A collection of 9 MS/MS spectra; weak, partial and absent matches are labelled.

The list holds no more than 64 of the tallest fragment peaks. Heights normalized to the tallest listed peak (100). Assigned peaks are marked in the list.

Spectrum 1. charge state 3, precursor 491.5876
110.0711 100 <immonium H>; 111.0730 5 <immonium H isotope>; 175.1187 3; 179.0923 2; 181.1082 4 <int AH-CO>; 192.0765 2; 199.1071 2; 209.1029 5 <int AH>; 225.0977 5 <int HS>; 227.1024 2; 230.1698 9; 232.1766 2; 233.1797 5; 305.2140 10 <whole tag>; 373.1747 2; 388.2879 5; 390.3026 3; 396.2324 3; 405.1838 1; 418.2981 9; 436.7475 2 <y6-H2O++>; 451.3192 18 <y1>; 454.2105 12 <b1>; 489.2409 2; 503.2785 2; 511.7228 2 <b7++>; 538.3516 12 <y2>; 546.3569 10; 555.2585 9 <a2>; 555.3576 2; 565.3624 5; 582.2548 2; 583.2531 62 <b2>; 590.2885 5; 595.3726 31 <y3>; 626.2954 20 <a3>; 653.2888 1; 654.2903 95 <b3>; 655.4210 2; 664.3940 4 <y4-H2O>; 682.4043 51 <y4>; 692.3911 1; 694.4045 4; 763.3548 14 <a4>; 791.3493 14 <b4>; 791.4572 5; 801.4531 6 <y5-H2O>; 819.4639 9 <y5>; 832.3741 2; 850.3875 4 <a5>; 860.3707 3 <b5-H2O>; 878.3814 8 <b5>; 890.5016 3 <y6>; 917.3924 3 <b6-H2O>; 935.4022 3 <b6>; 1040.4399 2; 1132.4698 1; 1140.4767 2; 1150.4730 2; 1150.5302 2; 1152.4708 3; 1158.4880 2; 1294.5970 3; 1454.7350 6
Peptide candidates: {"[+304.2071]-C[+45.9877]EAHSGSK[+304.2071]": 0.90}
Source protein: Intercellular adhesion molecule 1 (Icam1, P13597)
Species: Mus musculus
Neutral mass: 1471.741 Da

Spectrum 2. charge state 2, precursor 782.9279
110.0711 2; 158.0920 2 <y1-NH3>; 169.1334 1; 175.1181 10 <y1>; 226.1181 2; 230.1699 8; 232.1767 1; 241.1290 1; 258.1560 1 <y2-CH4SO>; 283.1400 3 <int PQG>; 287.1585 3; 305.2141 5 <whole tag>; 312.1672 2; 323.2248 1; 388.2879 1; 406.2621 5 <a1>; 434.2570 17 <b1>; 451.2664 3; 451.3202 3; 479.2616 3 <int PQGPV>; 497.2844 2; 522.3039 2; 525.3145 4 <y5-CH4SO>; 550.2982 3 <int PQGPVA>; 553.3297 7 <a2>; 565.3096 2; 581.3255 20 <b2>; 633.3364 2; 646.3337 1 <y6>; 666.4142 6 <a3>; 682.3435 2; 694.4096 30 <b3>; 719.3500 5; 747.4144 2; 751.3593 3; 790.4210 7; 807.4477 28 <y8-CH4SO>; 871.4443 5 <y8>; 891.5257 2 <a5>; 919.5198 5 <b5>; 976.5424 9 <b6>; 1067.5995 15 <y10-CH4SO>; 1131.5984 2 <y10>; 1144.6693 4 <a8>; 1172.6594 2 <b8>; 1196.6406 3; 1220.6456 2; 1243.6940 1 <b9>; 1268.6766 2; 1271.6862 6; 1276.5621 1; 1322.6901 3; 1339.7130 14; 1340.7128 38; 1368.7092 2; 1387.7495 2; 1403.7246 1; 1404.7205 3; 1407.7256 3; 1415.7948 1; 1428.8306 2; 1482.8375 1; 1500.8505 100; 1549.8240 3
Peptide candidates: {"[TMTpro]-EFLPQGPVAM[Oxidation]R": 0.99}
Molecular formula: C64[13C]7H114N16[15N]2O19S
Error: +0.5 ppm
Source protein: Methylglutaconyl-CoA hydratase, mitochondrial (Auh, Q9JLZ3)
Species: Mus musculus
Neutral mass: 1563.841 Da
Order not fixed by the main ion series: P4-Q5, P7-V8

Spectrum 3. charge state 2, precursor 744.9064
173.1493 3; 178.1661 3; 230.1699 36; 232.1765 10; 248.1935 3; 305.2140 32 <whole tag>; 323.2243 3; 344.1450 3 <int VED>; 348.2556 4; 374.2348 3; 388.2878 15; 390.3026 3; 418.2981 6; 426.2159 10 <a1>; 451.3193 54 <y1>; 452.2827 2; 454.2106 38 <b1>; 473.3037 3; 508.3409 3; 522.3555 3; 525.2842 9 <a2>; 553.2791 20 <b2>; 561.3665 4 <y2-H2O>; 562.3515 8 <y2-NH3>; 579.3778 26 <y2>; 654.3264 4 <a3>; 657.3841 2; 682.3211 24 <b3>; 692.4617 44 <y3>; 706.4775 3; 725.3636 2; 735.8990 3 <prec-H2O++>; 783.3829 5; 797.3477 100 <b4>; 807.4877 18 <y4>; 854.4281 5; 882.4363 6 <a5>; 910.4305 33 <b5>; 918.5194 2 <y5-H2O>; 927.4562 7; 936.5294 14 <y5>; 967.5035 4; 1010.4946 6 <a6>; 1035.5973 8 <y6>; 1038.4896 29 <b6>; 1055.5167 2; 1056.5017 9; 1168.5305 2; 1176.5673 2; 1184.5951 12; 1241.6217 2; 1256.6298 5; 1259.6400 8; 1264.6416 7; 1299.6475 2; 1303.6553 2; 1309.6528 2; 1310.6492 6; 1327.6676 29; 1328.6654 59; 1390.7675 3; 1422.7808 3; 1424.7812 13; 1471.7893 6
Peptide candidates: {"[+304.2071]-C[+45.9877]VEDLQK[+304.2071]": 0.45, "[+304.2071]-C[+45.9877]VEDIQK[+304.2071]": 0.45}
The I/L forms fit the peaks equally well.
Neutral mass: 1487.798 Da

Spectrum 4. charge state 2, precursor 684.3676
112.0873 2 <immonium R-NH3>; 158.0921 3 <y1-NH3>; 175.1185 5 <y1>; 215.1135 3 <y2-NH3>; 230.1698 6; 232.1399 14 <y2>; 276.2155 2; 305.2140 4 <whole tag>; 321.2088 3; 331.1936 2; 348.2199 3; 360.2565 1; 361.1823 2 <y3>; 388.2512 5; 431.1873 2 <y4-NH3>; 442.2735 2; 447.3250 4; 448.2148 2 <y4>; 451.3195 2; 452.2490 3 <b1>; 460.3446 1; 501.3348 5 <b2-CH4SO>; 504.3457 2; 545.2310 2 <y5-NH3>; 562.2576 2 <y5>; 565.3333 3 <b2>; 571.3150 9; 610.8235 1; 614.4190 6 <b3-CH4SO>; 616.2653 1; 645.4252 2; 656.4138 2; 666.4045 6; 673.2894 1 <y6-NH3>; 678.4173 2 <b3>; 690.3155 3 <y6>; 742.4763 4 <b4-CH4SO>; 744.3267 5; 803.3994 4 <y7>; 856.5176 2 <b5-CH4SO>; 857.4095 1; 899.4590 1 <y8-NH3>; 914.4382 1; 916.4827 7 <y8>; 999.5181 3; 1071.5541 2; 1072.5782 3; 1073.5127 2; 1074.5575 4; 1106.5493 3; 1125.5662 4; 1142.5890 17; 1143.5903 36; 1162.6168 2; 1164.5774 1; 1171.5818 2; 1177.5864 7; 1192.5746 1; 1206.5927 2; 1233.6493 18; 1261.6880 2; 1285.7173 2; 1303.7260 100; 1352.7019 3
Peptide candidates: {"[TMTpro]-M[Oxidation]LLQNSEGR": 0.99}
Molecular formula: C50[13C]7H99N15[15N]2O19S
Error: +0.5 ppm
Source protein: U5 small nuclear ribonucleoprotein 200 kDa helicase (Snrnp200, Q6P4T2)
Species: Mus musculus
Neutral mass: 1366.721 Da
Order not fixed by the main ion series: none

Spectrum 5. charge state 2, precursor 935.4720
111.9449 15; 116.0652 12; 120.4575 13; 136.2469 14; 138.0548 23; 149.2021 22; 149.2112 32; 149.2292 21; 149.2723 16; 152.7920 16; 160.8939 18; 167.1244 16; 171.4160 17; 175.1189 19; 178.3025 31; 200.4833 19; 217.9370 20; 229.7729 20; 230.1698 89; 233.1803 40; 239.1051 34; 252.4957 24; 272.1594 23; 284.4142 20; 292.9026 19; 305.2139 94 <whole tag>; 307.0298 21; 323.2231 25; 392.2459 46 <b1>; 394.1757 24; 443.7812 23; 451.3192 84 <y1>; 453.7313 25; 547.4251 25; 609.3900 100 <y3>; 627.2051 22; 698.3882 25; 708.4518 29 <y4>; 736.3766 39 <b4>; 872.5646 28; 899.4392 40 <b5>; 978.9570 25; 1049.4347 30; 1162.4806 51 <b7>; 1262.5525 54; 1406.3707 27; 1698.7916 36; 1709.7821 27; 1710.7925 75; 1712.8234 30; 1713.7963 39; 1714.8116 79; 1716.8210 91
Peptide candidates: {"[+304.2071]-SQSEYC[+45.9877]NVGTK[+304.2071]": 0.90}
Source protein: WD repeat and FYVE domain-containing protein 3 (Wdfy3, Q6VNB8)
Species: Mus musculus
Neutral mass: 1868.929 Da

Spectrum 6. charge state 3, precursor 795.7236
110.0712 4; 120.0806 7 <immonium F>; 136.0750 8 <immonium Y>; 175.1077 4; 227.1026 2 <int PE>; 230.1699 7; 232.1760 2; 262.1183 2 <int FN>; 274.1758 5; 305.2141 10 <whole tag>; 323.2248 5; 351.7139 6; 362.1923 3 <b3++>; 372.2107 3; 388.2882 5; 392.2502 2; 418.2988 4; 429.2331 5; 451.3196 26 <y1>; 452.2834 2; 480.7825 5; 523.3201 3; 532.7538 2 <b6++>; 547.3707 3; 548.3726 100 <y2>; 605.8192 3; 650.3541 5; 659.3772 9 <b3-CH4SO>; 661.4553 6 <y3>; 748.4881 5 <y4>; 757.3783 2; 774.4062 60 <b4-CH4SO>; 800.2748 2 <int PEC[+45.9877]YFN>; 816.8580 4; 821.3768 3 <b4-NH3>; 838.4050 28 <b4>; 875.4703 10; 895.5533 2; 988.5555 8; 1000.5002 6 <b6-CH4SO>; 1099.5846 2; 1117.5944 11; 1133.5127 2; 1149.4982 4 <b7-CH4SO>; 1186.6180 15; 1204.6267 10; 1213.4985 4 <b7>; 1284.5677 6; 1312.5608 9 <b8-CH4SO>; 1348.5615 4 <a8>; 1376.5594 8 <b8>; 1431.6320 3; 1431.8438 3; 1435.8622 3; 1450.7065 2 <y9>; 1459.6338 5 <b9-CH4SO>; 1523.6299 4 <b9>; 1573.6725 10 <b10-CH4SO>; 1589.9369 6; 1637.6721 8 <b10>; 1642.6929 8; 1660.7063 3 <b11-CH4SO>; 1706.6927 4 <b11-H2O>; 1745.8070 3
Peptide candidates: {"[+304.2071]-RM[+15.9949]DDPEC[+45.9877]YFNSLPK[+304.2071]": 0.90}
Source protein: Kynurenine--oxoglutarate transaminase 3 (Kyat3, Q71RI9)
Species: Mus musculus
Neutral mass: 2384.149 Da

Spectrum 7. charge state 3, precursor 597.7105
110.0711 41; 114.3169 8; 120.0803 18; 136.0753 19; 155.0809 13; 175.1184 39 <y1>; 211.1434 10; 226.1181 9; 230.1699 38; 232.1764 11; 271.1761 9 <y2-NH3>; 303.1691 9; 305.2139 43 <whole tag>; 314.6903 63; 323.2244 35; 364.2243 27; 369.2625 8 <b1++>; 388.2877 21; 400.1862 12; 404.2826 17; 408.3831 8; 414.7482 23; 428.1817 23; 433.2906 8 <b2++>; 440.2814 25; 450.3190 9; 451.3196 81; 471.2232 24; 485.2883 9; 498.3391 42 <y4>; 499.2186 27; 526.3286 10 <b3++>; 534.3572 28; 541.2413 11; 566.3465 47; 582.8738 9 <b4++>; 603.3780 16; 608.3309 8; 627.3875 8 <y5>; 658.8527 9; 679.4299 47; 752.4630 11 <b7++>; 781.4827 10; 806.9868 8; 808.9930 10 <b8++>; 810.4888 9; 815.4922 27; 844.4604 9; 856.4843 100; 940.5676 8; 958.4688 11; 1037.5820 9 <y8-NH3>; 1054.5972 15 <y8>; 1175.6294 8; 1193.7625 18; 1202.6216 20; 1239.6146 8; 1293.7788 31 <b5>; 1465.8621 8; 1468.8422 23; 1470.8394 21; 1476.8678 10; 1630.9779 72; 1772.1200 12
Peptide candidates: {"[TMTpro]-K[TMTpro]QWLEPLLR": 0.99}
Molecular formula: C72[13C]14H141N17[15N]4O19
Error: +1.8 ppm
Source protein: Acyl-CoA dehydrogenase family member 11 (Acad11, Q80XL6)
Species: Mus musculus
Neutral mass: 1790.110 Da
Order not fixed by the main ion series: P6-L7

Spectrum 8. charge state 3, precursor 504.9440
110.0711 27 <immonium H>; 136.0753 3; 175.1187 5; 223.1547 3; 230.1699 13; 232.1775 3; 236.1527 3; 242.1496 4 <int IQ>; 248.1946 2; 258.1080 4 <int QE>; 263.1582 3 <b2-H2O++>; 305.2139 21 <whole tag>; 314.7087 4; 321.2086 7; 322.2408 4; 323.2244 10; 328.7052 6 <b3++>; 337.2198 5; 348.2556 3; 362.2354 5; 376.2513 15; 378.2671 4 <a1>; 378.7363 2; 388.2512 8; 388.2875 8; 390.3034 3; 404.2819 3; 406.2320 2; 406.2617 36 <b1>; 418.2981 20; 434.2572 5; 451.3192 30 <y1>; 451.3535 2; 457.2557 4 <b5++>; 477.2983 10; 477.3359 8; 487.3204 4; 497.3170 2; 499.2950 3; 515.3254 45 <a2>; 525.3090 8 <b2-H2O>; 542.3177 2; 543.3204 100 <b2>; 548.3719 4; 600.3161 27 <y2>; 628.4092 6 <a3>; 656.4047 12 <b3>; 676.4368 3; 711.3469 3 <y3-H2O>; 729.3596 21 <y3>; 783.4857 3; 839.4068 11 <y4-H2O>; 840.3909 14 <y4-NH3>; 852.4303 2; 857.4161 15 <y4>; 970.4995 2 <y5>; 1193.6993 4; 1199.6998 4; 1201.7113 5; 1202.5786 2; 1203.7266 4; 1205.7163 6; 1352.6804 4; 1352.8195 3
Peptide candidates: {"[+304.2071]-THIQEC[+45.9877]K[+304.2071]": 0.90}
Source protein: Mucolipin-1 (Mcoln1, Q99J21)
Species: Mus musculus
Neutral mass: 1511.810 Da

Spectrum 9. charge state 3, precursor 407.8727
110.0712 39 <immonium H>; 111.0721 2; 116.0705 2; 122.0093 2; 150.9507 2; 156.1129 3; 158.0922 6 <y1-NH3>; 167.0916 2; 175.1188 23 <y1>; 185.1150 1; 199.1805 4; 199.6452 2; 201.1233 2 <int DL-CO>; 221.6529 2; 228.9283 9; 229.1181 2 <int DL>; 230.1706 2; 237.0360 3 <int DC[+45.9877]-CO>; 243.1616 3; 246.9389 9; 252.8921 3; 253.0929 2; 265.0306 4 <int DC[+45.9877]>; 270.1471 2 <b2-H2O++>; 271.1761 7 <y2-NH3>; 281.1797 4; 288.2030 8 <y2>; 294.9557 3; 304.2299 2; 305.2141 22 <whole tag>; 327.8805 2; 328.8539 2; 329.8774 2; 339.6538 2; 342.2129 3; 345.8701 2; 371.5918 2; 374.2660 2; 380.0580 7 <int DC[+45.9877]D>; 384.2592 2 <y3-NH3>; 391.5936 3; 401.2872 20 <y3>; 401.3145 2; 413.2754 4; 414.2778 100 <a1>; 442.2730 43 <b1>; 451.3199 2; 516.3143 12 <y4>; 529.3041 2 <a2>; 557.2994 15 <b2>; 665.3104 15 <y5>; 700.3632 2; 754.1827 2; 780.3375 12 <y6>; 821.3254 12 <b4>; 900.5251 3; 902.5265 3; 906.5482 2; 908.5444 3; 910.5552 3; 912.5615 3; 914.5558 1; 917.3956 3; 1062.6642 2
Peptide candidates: {"[+304.2071]-HDC[+45.9877]DLLR": 0.90}
Neutral mass: 1220.596 Da

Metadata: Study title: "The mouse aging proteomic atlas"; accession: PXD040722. The origin of the sample is Mus musculus. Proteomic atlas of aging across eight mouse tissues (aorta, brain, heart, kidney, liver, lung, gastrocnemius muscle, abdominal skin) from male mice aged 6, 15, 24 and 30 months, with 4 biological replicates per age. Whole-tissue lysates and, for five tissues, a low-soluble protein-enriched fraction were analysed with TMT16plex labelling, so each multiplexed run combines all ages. Enzymatic digestion was performed using trypsin. MS instrument: Orbitrap Fusion Lumos.